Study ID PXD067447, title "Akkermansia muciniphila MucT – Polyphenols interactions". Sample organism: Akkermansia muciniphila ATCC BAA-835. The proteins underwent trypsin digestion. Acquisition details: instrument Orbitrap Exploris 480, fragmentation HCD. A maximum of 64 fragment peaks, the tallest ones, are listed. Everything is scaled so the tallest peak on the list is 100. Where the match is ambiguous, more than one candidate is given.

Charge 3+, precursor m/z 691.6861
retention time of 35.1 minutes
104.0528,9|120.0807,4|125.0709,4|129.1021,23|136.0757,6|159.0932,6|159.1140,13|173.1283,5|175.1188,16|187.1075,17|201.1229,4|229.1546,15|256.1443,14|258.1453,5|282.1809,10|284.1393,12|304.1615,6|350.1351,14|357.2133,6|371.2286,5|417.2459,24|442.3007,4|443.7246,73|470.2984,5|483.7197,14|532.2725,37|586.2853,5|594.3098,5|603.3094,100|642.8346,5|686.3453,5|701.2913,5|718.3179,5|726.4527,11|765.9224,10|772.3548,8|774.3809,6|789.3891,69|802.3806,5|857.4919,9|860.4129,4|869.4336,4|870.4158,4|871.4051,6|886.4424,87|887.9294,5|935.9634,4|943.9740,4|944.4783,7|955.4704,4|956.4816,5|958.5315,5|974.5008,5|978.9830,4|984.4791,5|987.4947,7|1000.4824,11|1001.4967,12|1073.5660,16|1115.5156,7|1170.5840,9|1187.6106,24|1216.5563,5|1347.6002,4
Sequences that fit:
1) VSLGLKQMTDNPWADIER, confident
Theoretical neutral mass: 2072.0361 Da | Error: +0.2 ppm | Measured neutral mass: 2072.036 Da | Residues the ladder does not order: L3-G4, K6-Q7
Annotated peaks: 104.0528 Imm-M; 159.0932 Imm-W; 159.1140 a2; 173.1283 int. SL-28; 175.1188 y1; 187.1075 b2; 201.1229 int. SL; 256.1443 int. PW-28; 258.1453 int. SLG; 282.1809 b3-18; 284.1393 int. PW; 304.1615 y2; 357.2133 b4; 371.2286 int. SLGL; 417.2459 y3; 442.3007 a5; 443.7246 y7(2+); 470.2984 b5; 532.2725 y4; 586.2853 y5-17; 594.3098 b11(2+); 603.3094 y5; 642.8346 b12(2+); 726.4527 b7; 789.3891 y6; 802.3806 y13(2+); 857.4919 b8; 886.4424 y7; 943.9740 y16(2+); 944.4783 y16(2+) isotope; 958.5315 b9; 978.9830 y17-17(2+); 987.4947 y17(2+); 1000.4824 y8; 1073.5660 b10; 1115.5156 y9; 1170.5840 b11-17; 1187.6106 b11; 1216.5563 y10; 1347.6002 y11